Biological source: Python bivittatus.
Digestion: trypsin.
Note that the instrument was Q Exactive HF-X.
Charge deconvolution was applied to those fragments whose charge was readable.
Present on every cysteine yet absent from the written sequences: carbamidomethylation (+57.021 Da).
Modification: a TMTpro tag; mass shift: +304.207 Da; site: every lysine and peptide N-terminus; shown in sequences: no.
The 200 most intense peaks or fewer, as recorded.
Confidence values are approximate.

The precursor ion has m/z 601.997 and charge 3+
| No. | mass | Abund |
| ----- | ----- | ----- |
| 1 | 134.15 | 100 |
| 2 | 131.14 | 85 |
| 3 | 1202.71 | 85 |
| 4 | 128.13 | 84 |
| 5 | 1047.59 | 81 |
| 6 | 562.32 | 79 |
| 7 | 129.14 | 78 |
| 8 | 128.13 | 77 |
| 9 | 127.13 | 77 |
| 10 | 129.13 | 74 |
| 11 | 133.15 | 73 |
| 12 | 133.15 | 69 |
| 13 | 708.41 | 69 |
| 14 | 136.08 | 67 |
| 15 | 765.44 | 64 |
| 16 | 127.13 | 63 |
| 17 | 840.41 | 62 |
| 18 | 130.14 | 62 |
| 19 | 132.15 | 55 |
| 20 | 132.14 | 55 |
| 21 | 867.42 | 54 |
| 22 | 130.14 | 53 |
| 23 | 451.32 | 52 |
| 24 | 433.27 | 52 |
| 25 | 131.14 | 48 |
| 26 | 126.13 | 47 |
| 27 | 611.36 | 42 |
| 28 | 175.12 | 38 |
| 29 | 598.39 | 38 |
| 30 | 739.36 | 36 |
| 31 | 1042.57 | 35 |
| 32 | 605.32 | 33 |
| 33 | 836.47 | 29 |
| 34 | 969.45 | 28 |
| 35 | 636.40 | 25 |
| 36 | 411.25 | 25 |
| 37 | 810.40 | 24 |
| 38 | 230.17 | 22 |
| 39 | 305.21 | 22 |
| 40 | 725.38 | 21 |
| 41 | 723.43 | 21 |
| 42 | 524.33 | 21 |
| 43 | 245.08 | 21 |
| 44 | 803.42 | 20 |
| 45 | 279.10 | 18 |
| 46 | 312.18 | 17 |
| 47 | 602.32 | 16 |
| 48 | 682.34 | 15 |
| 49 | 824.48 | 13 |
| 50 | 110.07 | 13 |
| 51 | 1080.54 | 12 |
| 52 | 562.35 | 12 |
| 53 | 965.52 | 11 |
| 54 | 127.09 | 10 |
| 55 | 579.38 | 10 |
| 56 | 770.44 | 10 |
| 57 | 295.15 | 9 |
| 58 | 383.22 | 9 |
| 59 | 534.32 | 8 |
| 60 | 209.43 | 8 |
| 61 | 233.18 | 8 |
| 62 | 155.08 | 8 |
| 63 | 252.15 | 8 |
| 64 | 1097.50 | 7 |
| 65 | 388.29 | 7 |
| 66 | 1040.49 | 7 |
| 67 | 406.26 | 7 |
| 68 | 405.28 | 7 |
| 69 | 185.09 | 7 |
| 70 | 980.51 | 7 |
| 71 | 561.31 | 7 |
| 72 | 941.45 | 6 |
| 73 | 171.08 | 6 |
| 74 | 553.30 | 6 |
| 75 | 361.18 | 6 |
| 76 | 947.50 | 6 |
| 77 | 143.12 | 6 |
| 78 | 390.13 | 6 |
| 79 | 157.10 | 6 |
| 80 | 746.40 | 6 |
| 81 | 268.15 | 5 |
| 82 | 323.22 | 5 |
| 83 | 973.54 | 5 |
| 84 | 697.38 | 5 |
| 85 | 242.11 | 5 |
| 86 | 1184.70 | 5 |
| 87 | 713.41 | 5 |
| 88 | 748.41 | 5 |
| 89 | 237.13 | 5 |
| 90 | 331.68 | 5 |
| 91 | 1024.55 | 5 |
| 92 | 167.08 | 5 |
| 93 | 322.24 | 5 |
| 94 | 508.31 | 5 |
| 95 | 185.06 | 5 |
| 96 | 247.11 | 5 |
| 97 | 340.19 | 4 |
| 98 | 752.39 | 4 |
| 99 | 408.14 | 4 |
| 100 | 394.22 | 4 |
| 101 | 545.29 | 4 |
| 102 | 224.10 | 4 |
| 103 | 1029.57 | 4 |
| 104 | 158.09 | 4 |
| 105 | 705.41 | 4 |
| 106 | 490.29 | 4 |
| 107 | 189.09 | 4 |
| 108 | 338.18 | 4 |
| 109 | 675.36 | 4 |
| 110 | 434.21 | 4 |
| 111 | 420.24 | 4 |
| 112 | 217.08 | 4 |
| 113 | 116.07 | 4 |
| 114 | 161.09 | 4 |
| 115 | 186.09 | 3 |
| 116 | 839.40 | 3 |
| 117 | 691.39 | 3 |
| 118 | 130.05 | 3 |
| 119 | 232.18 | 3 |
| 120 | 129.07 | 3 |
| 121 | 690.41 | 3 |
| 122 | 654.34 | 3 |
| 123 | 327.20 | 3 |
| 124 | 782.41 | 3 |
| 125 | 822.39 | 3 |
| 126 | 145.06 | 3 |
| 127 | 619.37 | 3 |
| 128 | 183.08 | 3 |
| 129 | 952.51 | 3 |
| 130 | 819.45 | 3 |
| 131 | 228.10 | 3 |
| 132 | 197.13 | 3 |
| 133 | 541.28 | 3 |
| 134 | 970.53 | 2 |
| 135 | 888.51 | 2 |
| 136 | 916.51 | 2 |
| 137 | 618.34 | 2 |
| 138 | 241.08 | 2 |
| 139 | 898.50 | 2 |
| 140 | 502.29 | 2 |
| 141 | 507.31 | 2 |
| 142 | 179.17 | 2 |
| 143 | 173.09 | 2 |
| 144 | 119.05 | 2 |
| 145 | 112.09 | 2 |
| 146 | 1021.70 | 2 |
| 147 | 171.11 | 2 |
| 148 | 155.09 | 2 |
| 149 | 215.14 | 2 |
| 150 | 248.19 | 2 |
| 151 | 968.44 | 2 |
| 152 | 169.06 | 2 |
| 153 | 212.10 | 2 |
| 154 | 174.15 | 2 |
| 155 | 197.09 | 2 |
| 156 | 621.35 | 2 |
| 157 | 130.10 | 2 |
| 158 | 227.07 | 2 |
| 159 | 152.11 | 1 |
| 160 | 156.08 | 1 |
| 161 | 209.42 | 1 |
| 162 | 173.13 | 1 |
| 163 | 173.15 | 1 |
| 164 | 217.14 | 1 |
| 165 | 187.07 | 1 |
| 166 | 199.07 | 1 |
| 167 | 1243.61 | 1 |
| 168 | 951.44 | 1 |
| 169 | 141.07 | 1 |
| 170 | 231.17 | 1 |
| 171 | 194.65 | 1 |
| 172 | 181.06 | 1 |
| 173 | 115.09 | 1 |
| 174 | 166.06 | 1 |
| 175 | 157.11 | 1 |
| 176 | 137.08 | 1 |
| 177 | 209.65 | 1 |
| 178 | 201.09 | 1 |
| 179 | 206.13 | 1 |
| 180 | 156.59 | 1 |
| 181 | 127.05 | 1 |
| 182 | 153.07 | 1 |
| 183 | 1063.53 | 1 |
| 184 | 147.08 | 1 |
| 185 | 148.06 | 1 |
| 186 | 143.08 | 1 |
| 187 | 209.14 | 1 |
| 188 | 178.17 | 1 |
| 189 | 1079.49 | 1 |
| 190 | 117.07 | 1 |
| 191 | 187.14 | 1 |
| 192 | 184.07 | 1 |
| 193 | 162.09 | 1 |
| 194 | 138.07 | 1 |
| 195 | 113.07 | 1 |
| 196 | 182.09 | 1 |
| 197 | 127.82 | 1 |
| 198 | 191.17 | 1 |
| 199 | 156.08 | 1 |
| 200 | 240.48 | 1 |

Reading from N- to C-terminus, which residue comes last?
Lysine [K].

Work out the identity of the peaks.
[(126.13, "reporter ion"), (127.13, "reporter ion"), (127.13, "reporter ion"), (128.13, "reporter ion"), (128.13, "reporter ion"), (129.13, "reporter ion"), (129.14, "reporter ion"), (130.14, "reporter ion"), (130.14, "reporter ion"), (131.14, "reporter ion"), (131.14, "reporter ion"), (132.14, "reporter ion"), (132.15, "reporter ion"), (133.15, "reporter ion"), (133.15, "reporter ion"), (134.15, "reporter ion"), (305.21, "whole tag"), (406.26, "b1"), (451.32, "y1"), (553.30, "b2"), (562.35, "y2-NH3"), (579.38, "y2"), (618.34, "b3-CH4SO"), (619.37, "y3-NH3"), (636.40, "y3"), (654.34, "a3"), (675.36, "b4-CH4SO"), (682.34, "b3"), (723.43, "y4"), (739.36, "b4"), (746.40, "b5-CH4SO"), (782.41, "a5"), (803.42, "b6-CH4SO"), (810.40, "b5"), (824.48, "y5"), (867.42, "b6"), (916.51, "b7-CH4SO"), (952.51, "a7"), (980.51, "b7")]

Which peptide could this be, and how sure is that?
TM(ox)EGAGLTSGQK
Posterior probability: 99%

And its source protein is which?
Protein-glutamine gamma-glutamyltransferase 2 (TGM2, A0A9F3QUC0), residues 562 to 573.